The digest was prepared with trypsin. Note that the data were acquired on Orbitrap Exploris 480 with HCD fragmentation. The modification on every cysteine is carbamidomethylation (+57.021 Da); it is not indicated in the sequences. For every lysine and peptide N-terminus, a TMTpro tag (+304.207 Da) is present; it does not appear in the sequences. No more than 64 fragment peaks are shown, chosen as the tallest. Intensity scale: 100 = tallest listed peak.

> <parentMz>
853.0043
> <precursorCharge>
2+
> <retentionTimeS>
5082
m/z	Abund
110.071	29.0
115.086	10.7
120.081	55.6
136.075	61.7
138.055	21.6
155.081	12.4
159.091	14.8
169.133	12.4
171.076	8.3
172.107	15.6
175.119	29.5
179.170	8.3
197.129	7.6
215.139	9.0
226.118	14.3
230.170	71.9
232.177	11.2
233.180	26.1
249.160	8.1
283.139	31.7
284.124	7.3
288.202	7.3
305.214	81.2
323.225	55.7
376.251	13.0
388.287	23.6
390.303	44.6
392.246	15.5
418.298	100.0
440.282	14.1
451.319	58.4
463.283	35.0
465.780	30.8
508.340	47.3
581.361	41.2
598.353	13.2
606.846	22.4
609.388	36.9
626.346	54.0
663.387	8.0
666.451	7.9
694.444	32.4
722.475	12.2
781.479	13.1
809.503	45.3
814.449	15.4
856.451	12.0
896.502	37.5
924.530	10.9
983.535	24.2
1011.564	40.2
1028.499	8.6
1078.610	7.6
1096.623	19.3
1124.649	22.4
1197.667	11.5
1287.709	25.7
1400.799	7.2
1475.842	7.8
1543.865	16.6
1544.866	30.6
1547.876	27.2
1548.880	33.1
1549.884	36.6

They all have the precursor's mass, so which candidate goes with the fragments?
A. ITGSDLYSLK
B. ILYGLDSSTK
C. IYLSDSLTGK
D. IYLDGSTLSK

Answer: C
Totals of matched b and y ions: 4 for A, 5 for B, 17 for C and 7 for D.

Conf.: confident
Marked peaks: imm(Y) 136.075; internal LT-18 197.129; internal LT 215.139; tag ion 305.214; a1 390.303; b1 418.298; y1 451.319; y2 508.340; b2 581.361; y3 609.388; a3 666.451; b3 694.444; y4 722.475; b4 781.479; y5 809.503; b5 896.502; y6 924.530; b6 983.535; y7 1011.564; b7-18 1078.610; b7 1096.623; y8 1124.649; b8 1197.667; y9 1287.709